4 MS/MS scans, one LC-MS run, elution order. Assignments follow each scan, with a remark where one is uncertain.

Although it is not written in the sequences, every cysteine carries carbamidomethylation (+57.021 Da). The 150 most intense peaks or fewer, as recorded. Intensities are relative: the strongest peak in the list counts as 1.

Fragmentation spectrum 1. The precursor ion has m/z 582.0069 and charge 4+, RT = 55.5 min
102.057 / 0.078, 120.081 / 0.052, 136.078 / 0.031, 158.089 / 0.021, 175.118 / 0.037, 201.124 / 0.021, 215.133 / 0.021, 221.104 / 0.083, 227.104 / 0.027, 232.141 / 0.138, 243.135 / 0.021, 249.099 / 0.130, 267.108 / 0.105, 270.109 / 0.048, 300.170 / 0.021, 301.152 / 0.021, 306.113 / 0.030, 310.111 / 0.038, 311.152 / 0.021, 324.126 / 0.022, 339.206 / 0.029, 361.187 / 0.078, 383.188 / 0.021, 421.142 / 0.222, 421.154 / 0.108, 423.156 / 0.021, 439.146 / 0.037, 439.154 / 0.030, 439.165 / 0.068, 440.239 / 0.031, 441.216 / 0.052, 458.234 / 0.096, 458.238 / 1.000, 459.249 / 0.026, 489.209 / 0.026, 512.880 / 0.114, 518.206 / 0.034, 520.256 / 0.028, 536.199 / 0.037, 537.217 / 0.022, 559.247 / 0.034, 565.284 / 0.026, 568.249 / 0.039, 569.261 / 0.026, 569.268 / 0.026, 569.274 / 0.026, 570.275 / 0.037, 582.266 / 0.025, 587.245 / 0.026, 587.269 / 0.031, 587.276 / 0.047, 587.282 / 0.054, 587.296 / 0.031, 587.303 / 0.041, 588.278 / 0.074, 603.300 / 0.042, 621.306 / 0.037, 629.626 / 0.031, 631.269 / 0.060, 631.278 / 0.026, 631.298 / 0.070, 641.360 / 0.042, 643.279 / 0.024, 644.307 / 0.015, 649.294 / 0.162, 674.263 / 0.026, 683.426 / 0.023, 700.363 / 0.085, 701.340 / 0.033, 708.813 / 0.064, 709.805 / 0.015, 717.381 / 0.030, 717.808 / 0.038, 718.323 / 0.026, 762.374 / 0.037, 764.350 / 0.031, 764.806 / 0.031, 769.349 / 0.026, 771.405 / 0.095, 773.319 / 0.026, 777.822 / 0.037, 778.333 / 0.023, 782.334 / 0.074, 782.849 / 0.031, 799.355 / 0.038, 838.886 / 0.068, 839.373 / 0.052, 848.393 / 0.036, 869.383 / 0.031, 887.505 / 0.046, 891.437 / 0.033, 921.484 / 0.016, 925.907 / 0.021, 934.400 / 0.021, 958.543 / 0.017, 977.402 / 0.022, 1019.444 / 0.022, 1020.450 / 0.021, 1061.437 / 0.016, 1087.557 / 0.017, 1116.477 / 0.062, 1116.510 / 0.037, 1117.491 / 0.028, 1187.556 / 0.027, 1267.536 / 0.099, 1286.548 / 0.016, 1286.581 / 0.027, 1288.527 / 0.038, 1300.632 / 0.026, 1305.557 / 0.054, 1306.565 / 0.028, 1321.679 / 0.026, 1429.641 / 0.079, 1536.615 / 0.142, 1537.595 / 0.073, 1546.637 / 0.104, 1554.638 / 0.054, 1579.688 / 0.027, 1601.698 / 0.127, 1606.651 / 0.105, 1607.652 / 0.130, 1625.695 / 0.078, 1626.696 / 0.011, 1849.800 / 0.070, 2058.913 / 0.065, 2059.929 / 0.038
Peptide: EHGDPLIEELNPGDALEPEGR with a calcium ion in place of two protons (+37.947 Da) (unlocalised)
Confidence: highly likely, 90%
Precursor neutral mass: 2323.998 Da
Annotation: y1+ 175.118, y2+ 232.141, y3+ 361.187, y4+ 458.238, y5+ 587.276, y6+ 700.363, y7+ 771.405, y12+ 1305.557, y13++ 717.808, y14++ 782.334, y15++ 838.886, y19+ 2058.913, b2+ 267.108, b3+ 324.126, b4+ 439.154, b6+ 649.294, b7+ 762.374, b8+ 891.437, b13++ 701.340, b14+ 1554.638, b14++ 777.822, b15+ 1625.695, b17++ 934.400, y1-NH3+ 158.089, y4-NH3+ 441.216, y4-NH3++ 221.104, y5-H2O+ 569.268, y10-NH3+ 1061.437, y12-NH3+ 1288.527, y13-H2O++ 708.813, y14-NH3+ 1546.637, y14-H2O++ 773.319, b2-H2O+ 249.099, b4-H2O+ 421.142, b5-H2O+ 518.206, b6-H2O+ 631.278, b14-H2O+ 1536.615, b14-NH3+ 1537.595, b15-H2O+ 1607.652, b17-H2O+ 1849.800, b17-NH3++ 925.907, a1+ 102.057, int. EP 227.104, int. IE 243.135, int. GDP 270.109, y12+ isotope 1306.565, b15+ isotope 1626.696, y19+ isotope 2059.929

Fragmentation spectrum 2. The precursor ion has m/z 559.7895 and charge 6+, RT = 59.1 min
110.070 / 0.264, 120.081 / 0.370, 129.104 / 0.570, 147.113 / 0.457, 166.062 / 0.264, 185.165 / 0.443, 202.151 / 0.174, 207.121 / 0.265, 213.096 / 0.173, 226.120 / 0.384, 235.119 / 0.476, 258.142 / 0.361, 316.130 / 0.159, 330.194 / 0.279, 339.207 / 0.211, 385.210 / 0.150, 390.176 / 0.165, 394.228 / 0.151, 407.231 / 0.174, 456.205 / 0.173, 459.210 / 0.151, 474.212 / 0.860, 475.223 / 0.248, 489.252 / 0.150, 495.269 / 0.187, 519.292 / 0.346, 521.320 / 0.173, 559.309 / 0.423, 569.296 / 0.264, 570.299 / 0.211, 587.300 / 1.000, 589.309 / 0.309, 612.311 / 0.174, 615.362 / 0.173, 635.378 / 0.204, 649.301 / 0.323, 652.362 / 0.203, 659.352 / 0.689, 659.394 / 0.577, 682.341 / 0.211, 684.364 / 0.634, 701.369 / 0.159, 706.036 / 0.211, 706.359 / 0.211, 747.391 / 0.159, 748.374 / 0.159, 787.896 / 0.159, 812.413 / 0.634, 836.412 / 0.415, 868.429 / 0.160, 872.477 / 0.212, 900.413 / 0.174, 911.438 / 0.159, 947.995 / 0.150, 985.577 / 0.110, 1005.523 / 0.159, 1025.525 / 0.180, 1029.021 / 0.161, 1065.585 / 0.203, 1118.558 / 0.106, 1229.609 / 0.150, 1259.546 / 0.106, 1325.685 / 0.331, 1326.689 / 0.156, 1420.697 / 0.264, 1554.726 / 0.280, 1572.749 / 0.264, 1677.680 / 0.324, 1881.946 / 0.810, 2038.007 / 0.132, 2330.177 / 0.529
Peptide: KTDELPQLVTLPHPNLHGPEILDVPSTVQK with a calcium ion in place of two protons (+37.947 Da); the site is not settled
Confidence: about even, 40%
Other candidates: another sequence or form (about even, 60%)
Precursor neutral mass: 3352.693 Da
Annotation: y1+ 147.113, y6++ 330.194, y8++ 456.205, y10++ 569.296, y12++ 682.341, y13+ 1420.697, y17+ 1881.946, y21+ 2330.177, b4+ 474.212, b5+ 587.300, b6+ 684.364, b7+ 812.413, y1-H2O+ 129.104, y2-NH3+ 258.142, a2+ 202.151, a5+ 559.309, int. VPST 385.210, int. TDEL 459.210, Imm-H 110.070

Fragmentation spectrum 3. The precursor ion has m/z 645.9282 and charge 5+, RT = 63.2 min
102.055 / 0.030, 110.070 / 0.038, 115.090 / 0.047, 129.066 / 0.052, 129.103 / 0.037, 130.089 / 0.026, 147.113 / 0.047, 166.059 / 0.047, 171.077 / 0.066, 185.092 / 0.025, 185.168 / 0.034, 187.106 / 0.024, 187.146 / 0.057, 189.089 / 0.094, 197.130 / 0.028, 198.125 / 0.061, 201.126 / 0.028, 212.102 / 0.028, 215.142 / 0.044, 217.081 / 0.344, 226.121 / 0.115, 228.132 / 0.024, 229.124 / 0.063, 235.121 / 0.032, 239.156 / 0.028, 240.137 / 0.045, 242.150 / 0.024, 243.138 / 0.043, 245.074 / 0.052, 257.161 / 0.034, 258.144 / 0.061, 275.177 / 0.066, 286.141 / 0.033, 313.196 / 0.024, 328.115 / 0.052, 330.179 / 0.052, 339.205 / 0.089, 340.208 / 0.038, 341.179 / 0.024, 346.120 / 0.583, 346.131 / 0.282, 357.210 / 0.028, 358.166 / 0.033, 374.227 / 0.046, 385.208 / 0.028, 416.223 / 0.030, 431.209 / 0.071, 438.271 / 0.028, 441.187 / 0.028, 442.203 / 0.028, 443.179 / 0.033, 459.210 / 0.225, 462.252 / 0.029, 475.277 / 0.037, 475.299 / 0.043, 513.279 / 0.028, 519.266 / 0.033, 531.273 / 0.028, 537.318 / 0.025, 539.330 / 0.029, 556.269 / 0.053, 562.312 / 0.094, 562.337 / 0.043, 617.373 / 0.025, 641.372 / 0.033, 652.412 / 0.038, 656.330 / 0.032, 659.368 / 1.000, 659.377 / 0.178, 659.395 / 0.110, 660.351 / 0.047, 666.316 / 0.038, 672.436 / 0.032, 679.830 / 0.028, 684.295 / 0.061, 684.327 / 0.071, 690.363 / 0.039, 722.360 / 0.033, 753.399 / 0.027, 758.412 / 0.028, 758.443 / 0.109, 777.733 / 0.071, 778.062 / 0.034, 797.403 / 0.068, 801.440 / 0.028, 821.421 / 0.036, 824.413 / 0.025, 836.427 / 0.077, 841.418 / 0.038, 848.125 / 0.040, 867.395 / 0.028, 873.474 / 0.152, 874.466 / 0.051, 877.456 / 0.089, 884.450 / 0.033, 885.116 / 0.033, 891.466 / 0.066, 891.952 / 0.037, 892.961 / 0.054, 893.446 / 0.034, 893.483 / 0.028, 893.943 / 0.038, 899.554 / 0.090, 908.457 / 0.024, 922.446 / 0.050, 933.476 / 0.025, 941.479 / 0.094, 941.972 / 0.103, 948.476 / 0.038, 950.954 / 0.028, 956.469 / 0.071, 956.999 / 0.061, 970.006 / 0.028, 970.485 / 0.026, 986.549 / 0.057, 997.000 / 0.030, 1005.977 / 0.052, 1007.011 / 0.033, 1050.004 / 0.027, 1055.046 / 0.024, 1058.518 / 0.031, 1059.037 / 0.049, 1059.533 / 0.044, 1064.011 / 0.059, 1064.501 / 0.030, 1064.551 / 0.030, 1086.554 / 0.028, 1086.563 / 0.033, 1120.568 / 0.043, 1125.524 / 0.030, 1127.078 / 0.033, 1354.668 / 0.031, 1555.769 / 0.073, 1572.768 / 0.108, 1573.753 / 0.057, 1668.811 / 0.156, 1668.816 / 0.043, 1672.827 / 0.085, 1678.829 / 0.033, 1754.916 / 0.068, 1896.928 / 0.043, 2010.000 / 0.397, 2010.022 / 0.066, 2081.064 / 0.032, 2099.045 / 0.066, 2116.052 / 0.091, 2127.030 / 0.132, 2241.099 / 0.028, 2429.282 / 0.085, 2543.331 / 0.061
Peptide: TDELPQLVTLPHPNLHGPEILDVPSTVQK plus a calcium ion in place of two protons (+37.947 Da), site not determined
Confidence: highly likely, 90%
Precursor neutral mass: 3224.605 Da
Annotation: y1+ 147.113, y2+ 275.177, y5+ 562.312, y6+ 659.368, y7+ 758.443, y8+ 873.474, y9+ 986.549, y16++ 892.961, y17++ 941.479, y19+ 2116.052, y19++ 1058.518, y22+ 2429.282, y23+++ 848.125, b2+ 217.081, b3+ 346.120, b4+ 459.210, b5+ 556.269, b6+ 684.327, b7+ 797.403, b19+ 2127.030, b19++ 1064.011, b20++ 1120.568, y1-H2O+ 129.103, y2-H2O+ 257.161, y2-NH3+ 258.144, y3-NH3+ 357.210, y6-H2O+ 641.372, y16-NH3++ 884.450, y19-NH3+ 2099.045, y19-NH3++ 1050.004, b3-H2O+ 328.115, b6-H2O+ 666.316, a2+ 189.089, a6+ 656.330, int. PS 185.092, int. VP 197.130, int. PQ-CO 198.125, int. VT 201.126, int. PN 212.102, int. PQ 226.121, int. PH 235.121, int. QL 242.150, int. PST 286.141, int. LPQ 339.205, int. VPST 385.208, int. PQLV 438.271, int. PNLHG 519.266, Imm-E 102.055, Imm-H 110.070, int. LPQ isotope 340.208

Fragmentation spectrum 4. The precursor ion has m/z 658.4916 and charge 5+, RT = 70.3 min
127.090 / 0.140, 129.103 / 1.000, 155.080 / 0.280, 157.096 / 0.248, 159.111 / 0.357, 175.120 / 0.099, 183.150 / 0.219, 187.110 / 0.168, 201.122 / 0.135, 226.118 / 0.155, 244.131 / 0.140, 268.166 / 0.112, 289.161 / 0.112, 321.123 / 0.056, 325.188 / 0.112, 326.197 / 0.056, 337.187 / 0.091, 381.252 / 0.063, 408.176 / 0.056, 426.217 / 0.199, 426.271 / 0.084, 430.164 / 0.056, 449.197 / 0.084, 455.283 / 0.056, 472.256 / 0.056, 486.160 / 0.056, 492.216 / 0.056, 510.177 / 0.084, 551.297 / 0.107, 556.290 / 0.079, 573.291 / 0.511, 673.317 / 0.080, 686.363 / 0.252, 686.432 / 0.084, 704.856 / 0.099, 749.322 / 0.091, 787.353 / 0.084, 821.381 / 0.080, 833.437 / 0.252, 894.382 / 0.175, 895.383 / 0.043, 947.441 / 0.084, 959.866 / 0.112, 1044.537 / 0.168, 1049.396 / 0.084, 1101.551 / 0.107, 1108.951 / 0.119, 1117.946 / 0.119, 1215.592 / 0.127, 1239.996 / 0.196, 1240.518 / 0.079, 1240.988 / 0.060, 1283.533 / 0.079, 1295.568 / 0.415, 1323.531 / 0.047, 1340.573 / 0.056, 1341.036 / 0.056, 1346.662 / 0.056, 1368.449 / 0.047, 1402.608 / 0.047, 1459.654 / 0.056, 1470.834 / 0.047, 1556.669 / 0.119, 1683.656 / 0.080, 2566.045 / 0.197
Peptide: GVSVGPILSSSASDIFCDNENGPNFLFHNR + a calcium ion in place of two protons (+37.947 Da) (site open)
Confidence: highly likely, 90%
Precursor neutral mass: 3287.422 Da
Annotation: y1+ 175.120, y2+ 289.161, y3+ 426.217, y4+ 573.291, y5+ 686.363, y6+ 833.437, y8+ 1044.537, y9+ 1101.551, y10+ 1215.592, y13++ 787.353, y21++ 1239.996, y22+ 2566.045, y22++ 1283.533, b2+ 157.096, b3+ 244.131, b14+ 1295.568, y13-NH3+ 1556.669, y18-NH3++ 1108.951, b3-H2O+ 226.118, b4-H2O+ 325.188, a2+ 129.103, int. GP 155.080, int. LS 201.122, int. GPI 268.166, int. PNFL 472.256

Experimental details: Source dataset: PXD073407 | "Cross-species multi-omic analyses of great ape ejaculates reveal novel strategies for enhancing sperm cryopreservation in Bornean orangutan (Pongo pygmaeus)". The study covers Pan troglodytes and Pongo pygmaeus. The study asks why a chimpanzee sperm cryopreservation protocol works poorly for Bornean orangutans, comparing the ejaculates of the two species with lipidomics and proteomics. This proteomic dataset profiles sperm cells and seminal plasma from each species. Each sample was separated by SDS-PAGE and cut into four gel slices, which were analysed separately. Sample details: material: seminal plasma. Proteolysis was carried out with trypsin. Instrument = Orbitrap Fusion.